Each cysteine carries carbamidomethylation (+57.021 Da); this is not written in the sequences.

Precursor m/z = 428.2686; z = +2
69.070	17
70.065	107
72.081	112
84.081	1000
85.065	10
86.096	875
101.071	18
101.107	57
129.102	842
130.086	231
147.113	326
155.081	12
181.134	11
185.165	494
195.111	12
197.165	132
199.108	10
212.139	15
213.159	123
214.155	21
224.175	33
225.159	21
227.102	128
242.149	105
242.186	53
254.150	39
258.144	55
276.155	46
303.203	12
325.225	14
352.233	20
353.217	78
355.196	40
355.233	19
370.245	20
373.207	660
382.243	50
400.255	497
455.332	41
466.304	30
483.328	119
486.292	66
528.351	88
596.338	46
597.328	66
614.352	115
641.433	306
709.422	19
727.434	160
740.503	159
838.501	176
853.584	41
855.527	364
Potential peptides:
- KIQIPEK (secure)
Modifications: none | Molecular formula: C39H70N10O11 | Calculated monoisotopic mass: 854.5226 Da | Error: +0.1 ppm | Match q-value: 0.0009 | Precursor neutral mass: 854.523 Da | Residues whose order the peaks leave open: none
Matched peaks: immonium P (70.065); immonium K-NH3 (84.081); immonium L/I (86.096); immonium Q (101.071); a1 (101.107); y1-H2O (129.102); y1-NH3 (130.086); y1 (147.113); b2-H2O (224.175); b2-NH3 (225.159); b2 (242.186); y2-H2O (258.144); y2 (276.155); b3-H2O (352.233); b3-NH3 (353.217); y3-H2O (355.196); int. IQI (355.233); b3 (370.245); y3 (373.207); a4 (455.332); b4-NH3 (466.304); b4 (483.328); y4 (486.292); y5-H2O (596.338); y5-NH3 (597.328); y5 (614.352); b6 (709.422); y6 (727.434); precursor (855.527)

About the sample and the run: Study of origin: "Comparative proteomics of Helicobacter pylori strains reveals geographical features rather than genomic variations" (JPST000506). Recorded for this sample: organism: Helicobacter pylori. Peptides were generated by digestion with trypsin.